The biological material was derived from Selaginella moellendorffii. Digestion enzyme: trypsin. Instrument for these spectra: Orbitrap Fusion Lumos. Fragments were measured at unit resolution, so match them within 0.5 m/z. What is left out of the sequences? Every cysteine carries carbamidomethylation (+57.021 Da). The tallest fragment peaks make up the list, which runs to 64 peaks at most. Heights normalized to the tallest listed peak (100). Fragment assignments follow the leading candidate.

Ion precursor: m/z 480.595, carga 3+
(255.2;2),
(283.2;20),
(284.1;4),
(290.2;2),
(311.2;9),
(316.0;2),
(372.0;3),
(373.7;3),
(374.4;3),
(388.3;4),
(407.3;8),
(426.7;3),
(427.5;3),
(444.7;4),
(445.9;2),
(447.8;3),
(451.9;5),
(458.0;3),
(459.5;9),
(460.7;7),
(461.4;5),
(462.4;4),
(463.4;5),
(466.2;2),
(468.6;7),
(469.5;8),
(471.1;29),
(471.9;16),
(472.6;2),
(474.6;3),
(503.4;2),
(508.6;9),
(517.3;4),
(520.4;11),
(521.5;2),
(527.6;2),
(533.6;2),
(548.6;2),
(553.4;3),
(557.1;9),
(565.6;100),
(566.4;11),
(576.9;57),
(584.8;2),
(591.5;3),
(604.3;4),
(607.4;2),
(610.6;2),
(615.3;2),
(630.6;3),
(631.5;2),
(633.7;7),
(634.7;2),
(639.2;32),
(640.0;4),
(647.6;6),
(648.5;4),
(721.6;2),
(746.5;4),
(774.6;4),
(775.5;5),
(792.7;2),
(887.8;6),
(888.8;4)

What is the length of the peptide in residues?
Residues: 12.

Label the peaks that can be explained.
283.2 -> a2 | 311.2 -> b2 | 407.3 -> y3 | 508.6 -> y9 2+ or b9-H2O 2+ | 520.4 -> y4 | 521.5 -> y4 13C | 553.4 -> b4 | 557.1 -> y10-NH3 2+ | 565.6 -> y10 2+ | 639.2 -> y11 2+ | 721.6 -> b6

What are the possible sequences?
{"YFNKPAAQIIM(ox)K": 0.99}